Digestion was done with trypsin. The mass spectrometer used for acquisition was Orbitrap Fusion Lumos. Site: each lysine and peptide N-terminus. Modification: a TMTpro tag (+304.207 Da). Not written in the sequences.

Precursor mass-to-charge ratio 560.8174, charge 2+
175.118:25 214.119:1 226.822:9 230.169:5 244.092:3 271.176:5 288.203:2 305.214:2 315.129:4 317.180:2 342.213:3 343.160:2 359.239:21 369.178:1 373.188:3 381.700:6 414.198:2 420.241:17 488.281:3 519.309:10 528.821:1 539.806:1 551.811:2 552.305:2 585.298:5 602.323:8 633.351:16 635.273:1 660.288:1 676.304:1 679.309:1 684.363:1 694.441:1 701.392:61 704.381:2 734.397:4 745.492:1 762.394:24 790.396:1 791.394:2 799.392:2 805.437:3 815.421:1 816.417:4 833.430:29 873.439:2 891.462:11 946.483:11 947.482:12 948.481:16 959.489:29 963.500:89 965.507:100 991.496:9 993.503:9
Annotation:
175.118  y1 +R
288.203  y2 +I
359.239  y3 +A
488.281  y4 +E
602.323  y5 +N
701.392  y6 +V
420.241  b1 +D
519.309  b2 +V
633.351  b3 +N
762.394  b4 +E
833.430  b5 +A
271.176  y2-NH3
342.213  y3-NH3
585.298  y5-NH3
684.363  y6-NH3
815.421  b5-H2O
734.397  a4
805.437  a5
551.811  prec-H2O^2+
552.305  prec-NH3^2+
214.119  internal VN
244.092  internal NE
315.129  internal NEA
343.160  internal VNE
414.198  internal VNEA
305.214  intact tag
Sequences that fit:
#1 DVNEAIR - 99%
PTMs: only the fixed ones; Molecular formula: C41[13C]7H82N12[15N]2O16; Monoisotopic mass: 1119.6209 Da; Share of listed intensity explained: 43%; Cleavages seen: 6 of 6; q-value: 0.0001; Neutral mass: 1119.620 Da